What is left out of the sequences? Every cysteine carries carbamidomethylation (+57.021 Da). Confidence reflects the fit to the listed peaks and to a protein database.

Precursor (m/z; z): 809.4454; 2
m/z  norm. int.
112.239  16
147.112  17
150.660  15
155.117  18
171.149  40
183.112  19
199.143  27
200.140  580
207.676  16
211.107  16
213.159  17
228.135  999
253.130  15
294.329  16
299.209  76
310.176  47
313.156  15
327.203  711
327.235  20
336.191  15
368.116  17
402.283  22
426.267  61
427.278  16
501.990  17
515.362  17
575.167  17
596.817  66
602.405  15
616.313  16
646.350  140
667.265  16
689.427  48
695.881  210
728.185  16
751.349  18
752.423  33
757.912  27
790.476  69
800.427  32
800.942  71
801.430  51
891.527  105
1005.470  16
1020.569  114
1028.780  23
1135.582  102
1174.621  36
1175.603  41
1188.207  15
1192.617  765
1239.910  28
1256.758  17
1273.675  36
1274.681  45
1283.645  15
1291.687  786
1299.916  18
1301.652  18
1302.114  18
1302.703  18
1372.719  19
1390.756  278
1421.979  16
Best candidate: NLVVGDETTSSLRVK, confident, 99%
Modified residues: none | Elemental formula: C68H120N20O25 | Calculated monoisotopic mass: 1616.8733 Da | Error: +1.8 ppm | Share of listed intensity explained: 90% | Bonds covered: 14 of 14 | Measured neutral mass: 1616.876 Da | Stretches of unproven order: none
Fragment annotation: b2 228.135, y12 1291.687, y11 1192.617, b3 327.203, a2 200.140, y13 1390.756, y13^2+ 695.881, y12^2+ 646.350, y9 1020.569, y8 891.527, y10 1135.582, a3 299.209, precursor-NH3^2+ 800.942, y7 790.476, y11^2+ 596.817, b4 426.267, y6 689.427, b3-NH3 310.176, y12-H2O 13C 1274.681, y11-NH3 1175.603, internal-VV-CO 171.149, y11-H2O 1174.621, y12-H2O 1273.675, y14^2+ 752.423, internal-VV 199.143, y3 402.283, b13 1372.719, y4 515.362, internal-LV 213.159, y1 147.112, b2-NH3 211.107, y5 602.405

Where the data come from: Biological source: Homo sapiens. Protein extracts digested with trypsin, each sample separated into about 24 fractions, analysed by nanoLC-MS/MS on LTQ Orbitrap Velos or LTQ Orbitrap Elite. Proteolysis was carried out with trypsin. Spectra were acquired by HCD fragmentation.